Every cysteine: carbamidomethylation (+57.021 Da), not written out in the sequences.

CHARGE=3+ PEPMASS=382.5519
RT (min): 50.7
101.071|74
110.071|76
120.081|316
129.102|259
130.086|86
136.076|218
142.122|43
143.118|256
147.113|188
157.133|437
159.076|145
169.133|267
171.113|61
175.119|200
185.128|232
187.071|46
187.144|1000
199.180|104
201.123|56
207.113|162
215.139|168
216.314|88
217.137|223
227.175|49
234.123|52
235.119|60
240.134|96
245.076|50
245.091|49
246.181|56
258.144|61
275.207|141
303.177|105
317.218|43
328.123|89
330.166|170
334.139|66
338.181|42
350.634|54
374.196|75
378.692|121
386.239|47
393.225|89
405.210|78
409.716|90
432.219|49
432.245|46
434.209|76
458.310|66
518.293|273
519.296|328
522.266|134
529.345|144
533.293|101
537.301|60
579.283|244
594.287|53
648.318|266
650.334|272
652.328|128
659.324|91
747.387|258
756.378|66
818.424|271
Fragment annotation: 187.14 = a(2), 818.42 = y(7), 648.32 = y(5), 129.10 = y(1)-H2O, 747.39 = y(6), 147.11 = y(1), 215.14 = b(2), 533.29 = y(4), 409.72 = y(7)++, 130.09 = y(1)-NH3, 374.20 = y(6)++, 258.14 = y(2)-H2O, 386.24 = y(3)-H2O
Leading candidate: TILAVDEKEK (confidence 0.99)
PTMs: none
Chemical formula: C50H88N12O18
Calculated monoisotopic mass: 1144.6340 Da
Share of listed intensity explained: 31%
Measured neutral mass: 1144.634 Da
Stretches of unproven order: T1-I2, E7-E9

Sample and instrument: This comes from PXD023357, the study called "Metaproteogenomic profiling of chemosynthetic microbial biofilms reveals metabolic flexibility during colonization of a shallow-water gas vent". Conditions of this sample: organism: microbial mat metagenome (Epsilon- and Gammaproteobacteria); material: filamentous microbial biofilm; setting: shallow-water marine gas vent, about 3 m depth; extract: total protein, Laemmli buffer and urea, in-gel trypsin digest; method: label-free nanoLC-MS/MS, C18, Q Exactive HF, data-dependent acquisition. Enzyme used for proteolysis: trypsin.